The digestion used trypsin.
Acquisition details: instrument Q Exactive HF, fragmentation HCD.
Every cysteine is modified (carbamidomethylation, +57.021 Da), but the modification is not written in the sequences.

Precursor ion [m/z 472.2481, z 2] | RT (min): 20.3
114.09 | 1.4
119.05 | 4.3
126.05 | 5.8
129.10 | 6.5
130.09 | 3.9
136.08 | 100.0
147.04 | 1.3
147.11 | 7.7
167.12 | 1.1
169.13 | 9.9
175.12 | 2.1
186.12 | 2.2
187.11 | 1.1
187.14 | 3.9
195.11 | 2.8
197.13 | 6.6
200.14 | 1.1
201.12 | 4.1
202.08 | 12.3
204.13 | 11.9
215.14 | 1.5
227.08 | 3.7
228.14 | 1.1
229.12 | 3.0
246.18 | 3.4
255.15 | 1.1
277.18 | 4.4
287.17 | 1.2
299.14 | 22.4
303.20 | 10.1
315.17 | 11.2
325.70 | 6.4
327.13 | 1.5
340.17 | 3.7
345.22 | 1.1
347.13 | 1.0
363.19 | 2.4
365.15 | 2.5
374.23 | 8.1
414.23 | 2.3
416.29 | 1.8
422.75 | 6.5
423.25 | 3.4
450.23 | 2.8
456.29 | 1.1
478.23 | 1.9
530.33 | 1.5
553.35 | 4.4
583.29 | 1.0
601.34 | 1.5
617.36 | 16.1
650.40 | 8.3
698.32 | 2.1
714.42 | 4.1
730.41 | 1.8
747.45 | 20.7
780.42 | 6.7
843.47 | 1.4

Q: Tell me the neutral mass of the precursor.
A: 942.482 Da; that is (m/z − 1.00728) times 2.

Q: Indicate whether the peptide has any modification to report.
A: No, none.

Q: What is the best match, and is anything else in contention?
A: YYSNIVGK
Reliability: 99%

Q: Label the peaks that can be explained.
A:
m/z 129.10: y1-H2O
m/z 130.09: y1-NH3
m/z 136.08: immonium Y
m/z 147.11: y1
m/z 186.12: y2-H2O
m/z 187.11: y2-NH3
m/z 200.14: internal-NI-CO
m/z 202.08: internal-SN
m/z 204.13: y2
m/z 228.14: internal-NI
m/z 299.14: a2
m/z 303.20: y3
m/z 315.17: internal-SNI
m/z 327.13: b2
m/z 347.13: internal-YSN-H2O
m/z 365.15: internal-YSN
m/z 414.23: internal-SNIV
m/z 416.29: y4
m/z 478.23: internal-YSNI
m/z 530.33: y5
m/z 617.36: y6
m/z 780.42: y7